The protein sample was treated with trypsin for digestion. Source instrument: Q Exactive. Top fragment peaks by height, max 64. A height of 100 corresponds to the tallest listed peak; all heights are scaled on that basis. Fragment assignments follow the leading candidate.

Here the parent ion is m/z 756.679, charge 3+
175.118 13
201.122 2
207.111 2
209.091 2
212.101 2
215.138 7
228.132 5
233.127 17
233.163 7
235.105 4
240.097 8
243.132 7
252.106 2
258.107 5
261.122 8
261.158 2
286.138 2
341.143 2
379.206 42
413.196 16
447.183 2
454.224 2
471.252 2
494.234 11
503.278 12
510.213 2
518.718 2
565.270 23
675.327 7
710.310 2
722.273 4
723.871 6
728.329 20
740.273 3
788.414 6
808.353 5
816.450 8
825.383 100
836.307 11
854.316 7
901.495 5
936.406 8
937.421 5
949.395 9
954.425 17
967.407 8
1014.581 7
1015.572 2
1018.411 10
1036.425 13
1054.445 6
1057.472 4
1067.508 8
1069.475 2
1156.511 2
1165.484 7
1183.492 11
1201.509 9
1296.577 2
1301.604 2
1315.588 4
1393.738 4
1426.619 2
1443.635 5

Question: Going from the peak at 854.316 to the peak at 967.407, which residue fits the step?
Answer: For a gap of 113.091, the match is leucine or isoleucine (L/I), with residue mass 113.084.

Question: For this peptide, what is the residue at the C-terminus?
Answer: Arginine [R].

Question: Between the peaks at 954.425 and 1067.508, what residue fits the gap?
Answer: gap=113.083; residue=leucine or isoleucine (L/I); residue mass=113.084

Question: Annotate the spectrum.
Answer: [(175.118, "y1"), (379.206, "y3"), (494.234, "y4"), (565.270, "y5"), (728.329, "y6"), (825.383, "y7"), (413.196, "y7++"), (954.425, "y8"), (1067.508, "y9"), (1301.604, "y11"), (258.107, "b2"), (740.273, "b6"), (854.316, "b7"), (967.407, "b8"), (1054.445, "b9"), (1201.509, "b10"), (1443.635, "b12"), (808.353, "y7-NH3"), (936.406, "y8-H2O"), (240.097, "b2-H2O"), (341.143, "b3-H2O"), (722.273, "b6-H2O"), (836.307, "b7-H2O"), (949.395, "b8-H2O"), (1036.425, "b9-H2O"), (518.718, "b9-H2O++"), (1183.492, "b10-H2O"), (1296.577, "b11-H2O"), (1426.619, "b12-NH3"), (201.122, "internal IS"), (207.111, "internal SF-CO"), (215.138, "internal LE-CO"), (228.132, "internal NI"), (233.127, "internal PY-CO"), (233.163, "internal FL-CO"), (235.105, "internal SF"), (243.132, "internal LE"), (252.106, "internal HN"), (261.122, "internal PY"), (261.158, "internal FL"), (447.183, "internal PYAD")]

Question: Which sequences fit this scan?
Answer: EQTDEHNISFLEPYADGFR [99%]

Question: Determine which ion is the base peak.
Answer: m/z 825.383: y7, the last 7 residues (PYADGFR), charge 1+.

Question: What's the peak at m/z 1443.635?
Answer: m/z 1443.635, ion b12, the first 12 residues (EQTDEHNISFLE), charge 1+.